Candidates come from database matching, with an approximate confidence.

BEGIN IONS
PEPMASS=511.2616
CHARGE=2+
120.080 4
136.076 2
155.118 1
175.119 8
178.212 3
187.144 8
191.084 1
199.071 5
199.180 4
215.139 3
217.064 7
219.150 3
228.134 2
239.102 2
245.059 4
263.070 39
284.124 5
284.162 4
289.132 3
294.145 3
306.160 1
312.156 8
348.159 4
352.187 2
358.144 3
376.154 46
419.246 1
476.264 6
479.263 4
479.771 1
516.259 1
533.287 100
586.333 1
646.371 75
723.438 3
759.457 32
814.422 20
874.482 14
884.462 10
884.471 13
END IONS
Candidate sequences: {"M(ox)DLIGGLMR": "confident"}
Modified residues: oxidation on M1
Chemical formula: C42H76N12O13S2
Intensity explained: 79%
Bonds covered: 8 of 8
Observed mass: 1020.509 Da
Residues whose order the peaks leave open: none
Interpreted peaks: 175.119 is y1 +R, 306.160 is y2 +M, 419.246 is y3 +L, 476.264 is y4 +G, 533.287 is y5 +G, 646.371 is y6 +I, 759.457 is y7 +L, 874.482 is y8 +D, 263.070 is b2 +M(ox)D, 376.154 is b3 +L, 289.132 is y2-NH3, 516.259 is y5-NH3, 199.071 is b2-CH4SO, 245.059 is b2-H2O, 312.156 is b3-CH4SO, 358.144 is b3-H2O, 348.159 is a3, 479.263 is parent-CH4SO++, 228.134 is internal IGG

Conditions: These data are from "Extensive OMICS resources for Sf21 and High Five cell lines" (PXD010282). The study covers Spodoptera frugiperda and Trichoplusia ni. Conditions of this sample: strain: High Five; material: cells; extract: tryptic peptides, high pH reversed-phase prefractionated; method: MaxQuant Andromeda peak list, HCD FTMS. The protein sample was treated with trypsin for digestion. Where isotope peaks gave a fragment's charge, it was converted to its singly charged m/z.